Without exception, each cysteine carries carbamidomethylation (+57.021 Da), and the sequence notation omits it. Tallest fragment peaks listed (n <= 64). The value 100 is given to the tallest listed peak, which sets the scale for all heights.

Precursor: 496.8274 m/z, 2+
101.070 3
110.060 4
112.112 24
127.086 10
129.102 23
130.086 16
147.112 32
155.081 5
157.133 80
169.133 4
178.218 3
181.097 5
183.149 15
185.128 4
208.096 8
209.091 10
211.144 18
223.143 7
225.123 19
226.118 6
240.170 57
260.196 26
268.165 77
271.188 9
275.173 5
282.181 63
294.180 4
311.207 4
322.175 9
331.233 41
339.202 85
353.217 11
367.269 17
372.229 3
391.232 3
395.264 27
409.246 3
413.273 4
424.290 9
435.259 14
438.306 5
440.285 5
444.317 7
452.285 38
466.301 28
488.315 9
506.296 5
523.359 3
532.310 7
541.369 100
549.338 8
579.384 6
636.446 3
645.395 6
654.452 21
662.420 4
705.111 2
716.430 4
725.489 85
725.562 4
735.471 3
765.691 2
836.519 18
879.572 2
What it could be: no reliable match

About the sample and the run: Source organism: Flavobacterium johnsoniae UW101. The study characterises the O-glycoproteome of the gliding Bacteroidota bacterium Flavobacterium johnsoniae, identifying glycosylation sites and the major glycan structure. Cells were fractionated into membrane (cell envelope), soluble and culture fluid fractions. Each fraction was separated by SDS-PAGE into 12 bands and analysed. Sample conditions: strain: UW101; extract: SDS-PAGE gel bands, trypsin digest. Digestion protease: trypsin. Tandem mass spectra were obtained on Orbitrap Fusion Lumos.